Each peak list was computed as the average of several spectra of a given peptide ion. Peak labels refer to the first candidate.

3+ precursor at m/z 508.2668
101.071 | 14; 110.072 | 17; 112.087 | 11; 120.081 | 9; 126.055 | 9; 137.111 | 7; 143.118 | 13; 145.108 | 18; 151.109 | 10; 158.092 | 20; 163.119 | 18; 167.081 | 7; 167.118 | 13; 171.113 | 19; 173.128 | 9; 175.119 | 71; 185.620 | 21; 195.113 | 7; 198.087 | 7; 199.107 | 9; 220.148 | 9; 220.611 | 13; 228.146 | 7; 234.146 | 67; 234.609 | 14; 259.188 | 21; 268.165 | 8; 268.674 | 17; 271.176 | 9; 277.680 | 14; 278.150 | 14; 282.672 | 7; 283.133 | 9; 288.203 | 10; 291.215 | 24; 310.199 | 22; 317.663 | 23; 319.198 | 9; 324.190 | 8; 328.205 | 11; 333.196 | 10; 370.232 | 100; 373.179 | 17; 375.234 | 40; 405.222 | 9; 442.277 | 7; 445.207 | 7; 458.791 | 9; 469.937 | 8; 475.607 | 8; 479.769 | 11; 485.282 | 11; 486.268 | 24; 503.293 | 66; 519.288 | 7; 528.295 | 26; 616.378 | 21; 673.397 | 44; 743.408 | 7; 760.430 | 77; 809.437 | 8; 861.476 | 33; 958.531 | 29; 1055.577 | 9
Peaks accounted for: 370.23: b(2)-98; 760.43: y(7); 175.12: y(1); 234.15: b(3)-98(2+); 503.29: y(4); 673.40: y(6); 375.23: y(3); 861.48: y(8); 958.53: y(9); 528.30: y(10)(2+); 486.27: y(4)-17; 616.38: y(5); 185.62: b(2)-98(2+); 158.09: y(1)-17; 171.11: int GL; 145.11: intact tag; 373.18: b(5)-18(2+); 234.61: b(2)(2+); 101.07: imm. Q; 167.12: int PP-28; 143.12: int GL-28; 112.09: imm. R-17; 479.77: y(9)(2+); 485.28: y(4)-18; 333.20: b(5)-98(2+); 288.20: y(2); 151.11: b(1)(2+); 199.11: int PT; 283.13: b(3)(2+); 271.18: y(2)-17; 1055.58: y(10); 405.22: b(7)-98(2+); 475.61: p-98(3+); 809.44: b(7)-98; 519.29: y(10)-18(2+); 282.67: b(4)-98(2+); 743.41: y(7)-17; 445.21: b(7)-18(2+); 195.11: int PP
Proposed peptide: (+144.10)-RS(+79.97)PPTSGLQSLR
Confidence in the match: 0.99
Modifications: an iTRAQ 4-plex tag on the N-terminus and phosphorylation on S2
Chemical formula: C58[13C]3H108N20[15N]O22P
Calculated mass: 1521.7786 Da
Share of listed intensity explained: 75%
Bonds covered: 11 of 11
From protein: Fos-related antigen 2 (Fosl2, P47930)

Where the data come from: This sample is of Mus musculus origin. The peptide ions were fragmented by HCD.